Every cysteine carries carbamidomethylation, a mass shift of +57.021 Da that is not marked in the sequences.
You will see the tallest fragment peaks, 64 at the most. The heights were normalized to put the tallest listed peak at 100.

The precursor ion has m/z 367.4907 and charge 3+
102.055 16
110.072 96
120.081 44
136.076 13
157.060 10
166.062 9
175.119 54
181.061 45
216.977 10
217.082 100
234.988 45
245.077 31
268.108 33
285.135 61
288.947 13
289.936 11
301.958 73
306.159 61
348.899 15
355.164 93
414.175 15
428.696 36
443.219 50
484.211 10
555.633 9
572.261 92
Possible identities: {"DEFHEHMR": "firm"}
PTMs: none
Molecular formula: C46H65N15O15S
Monoisotopic mass: 1099.4505 Da
Mass error: -0.2 ppm
Intensity explained: 73%
Backbone bonds with an ion: 6 of 7
Precursor neutral mass: 1099.450 Da
Order not shown by the fragments: D1-E2
Fragment ions: 102.06: E immonium, 110.07: H immonium, 120.08: F immonium, 175.12: y1, 217.08: a2, 245.08: b2, 285.14: FH internal, 306.16: y2, 355.16: y5++, 414.18: EFH internal, 428.70: y6++, 443.22: y3, 484.21: y7-H2O++, 572.26: y4

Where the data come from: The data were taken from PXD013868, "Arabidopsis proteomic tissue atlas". Sample species: Arabidopsis thaliana. Conditions of this sample: strain: Columbia-0; genotype: wild type. Digest: trypsin. Note that the data were acquired on Q Exactive HF with HCD fragmentation.